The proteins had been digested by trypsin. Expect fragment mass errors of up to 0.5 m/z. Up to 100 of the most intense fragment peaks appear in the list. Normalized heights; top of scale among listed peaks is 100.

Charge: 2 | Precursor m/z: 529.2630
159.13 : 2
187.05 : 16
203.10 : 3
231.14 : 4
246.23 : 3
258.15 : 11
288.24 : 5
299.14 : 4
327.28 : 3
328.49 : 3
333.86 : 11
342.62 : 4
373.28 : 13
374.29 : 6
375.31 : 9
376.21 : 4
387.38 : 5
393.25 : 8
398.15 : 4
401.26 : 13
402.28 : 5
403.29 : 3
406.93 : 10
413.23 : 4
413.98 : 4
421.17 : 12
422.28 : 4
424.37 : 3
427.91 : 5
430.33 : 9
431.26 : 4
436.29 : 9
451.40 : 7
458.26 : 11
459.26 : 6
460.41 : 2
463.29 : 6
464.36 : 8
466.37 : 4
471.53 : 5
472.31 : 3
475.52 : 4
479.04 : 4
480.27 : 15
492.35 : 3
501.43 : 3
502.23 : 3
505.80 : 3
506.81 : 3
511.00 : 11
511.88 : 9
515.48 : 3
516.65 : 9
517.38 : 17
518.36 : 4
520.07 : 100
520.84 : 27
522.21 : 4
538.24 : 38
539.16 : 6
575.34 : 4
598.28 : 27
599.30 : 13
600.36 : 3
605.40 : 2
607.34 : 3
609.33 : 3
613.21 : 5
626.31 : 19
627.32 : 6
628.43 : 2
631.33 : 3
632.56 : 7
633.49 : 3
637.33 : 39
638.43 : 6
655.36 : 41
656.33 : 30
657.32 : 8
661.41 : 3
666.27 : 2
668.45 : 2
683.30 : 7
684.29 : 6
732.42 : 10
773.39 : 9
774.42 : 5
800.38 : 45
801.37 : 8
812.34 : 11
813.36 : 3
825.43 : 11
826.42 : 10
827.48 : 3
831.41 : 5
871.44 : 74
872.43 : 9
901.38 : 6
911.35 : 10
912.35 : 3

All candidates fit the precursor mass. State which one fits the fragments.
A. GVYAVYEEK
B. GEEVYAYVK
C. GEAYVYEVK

Candidate C. Tally of matched b and y ions: 4 for A, 7 for B and 14 for C.

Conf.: 0.99
Annotated peaks:
ion	m/z
y2	246.23
y3	375.31
y4	538.24
y5	637.33
y6	800.38
y7	871.44
y7^2	436.29
b2	187.05
b3	258.15
b4	421.17
b6	683.30
b7	812.34
b8	911.35
b5-H2O	502.23
a2	159.13
b4 iso1	422.28
y4 iso1	539.16
y5 iso1	638.43
y6 iso1	801.37
b7 iso1	813.36
y7 iso1	872.43
b8 iso1	912.35